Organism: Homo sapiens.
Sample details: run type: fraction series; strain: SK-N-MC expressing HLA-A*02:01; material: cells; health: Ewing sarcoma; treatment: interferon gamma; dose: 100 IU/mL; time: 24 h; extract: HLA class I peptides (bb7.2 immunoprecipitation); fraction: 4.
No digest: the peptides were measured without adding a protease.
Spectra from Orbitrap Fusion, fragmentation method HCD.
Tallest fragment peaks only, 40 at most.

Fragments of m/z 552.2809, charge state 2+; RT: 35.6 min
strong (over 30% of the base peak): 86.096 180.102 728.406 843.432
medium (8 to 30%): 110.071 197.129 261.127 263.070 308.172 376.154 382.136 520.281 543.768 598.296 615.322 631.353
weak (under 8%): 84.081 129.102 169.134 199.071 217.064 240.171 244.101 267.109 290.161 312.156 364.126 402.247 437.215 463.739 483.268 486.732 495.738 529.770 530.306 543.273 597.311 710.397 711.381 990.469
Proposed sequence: LM[Oxidation]DPTQRNL (prob. 99%)
Calculated mass: 1102.5441 Da
Protein's organism: Homo sapiens
Neutral mass: 1102.547 Da
Stretches of unproven order: R7-N8
What each peak is: [(86.096, "immonium L/I"), (197.129, "b(2)-CH4SO"), (261.127, "b(2)"), (263.070, "M[Oxidation]D internal"), (312.156, "b(3)-CH4SO"), (376.154, "b(3)"), (402.247, "y(3)"), (463.739, "y(8)-CH4SO 2+"), (483.268, "PTQR internal"), (486.732, "b(8) 2+"), (495.738, "y(8) 2+"), (520.281, "precursor-CH4SO 2+"), (530.306, "y(4)"), (543.273, "precursor-H2O 2+"), (543.768, "precursor-NH3 2+"), (597.311, "PTQRN internal"), (631.353, "y(5)"), (710.397, "y(6)-H2O"), (711.381, "y(6)-NH3"), (728.406, "y(6)"), (843.432, "y(7)"), (990.469, "y(8)")]